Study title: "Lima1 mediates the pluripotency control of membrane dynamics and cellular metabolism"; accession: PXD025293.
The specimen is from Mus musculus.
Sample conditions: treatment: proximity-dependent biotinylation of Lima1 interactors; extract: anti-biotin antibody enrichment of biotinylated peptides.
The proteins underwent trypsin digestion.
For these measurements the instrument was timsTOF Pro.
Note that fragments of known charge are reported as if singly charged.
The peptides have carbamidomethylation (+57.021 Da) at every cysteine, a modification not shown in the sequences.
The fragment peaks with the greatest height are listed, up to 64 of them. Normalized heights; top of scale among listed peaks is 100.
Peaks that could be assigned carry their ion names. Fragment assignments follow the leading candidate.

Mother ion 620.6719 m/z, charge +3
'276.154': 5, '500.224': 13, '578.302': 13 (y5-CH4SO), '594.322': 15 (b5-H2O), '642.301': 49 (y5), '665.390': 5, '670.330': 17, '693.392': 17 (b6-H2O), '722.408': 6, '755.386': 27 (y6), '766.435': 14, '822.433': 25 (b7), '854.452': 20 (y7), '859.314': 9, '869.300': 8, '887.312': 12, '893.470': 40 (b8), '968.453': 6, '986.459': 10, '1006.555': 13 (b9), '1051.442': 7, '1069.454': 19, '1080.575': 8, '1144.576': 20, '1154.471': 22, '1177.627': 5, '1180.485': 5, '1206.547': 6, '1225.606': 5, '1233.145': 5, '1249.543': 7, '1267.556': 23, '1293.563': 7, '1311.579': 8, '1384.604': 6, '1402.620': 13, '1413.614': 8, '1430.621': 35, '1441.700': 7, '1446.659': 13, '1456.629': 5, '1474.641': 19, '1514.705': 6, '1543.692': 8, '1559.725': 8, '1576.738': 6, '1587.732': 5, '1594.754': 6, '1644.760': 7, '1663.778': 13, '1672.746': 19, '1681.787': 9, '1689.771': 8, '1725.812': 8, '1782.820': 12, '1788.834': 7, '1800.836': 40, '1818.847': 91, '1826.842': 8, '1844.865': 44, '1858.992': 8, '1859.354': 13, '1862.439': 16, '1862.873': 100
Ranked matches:
* QIQELVE(-h2o)AIVLPM(ox)NHK (prob. 25%)
* QIQE(-h2o)LVEAIVLPM(ox)NHK (prob. 10%)
Localization is not certain.
Precursor neutral mass: 1858.994 Da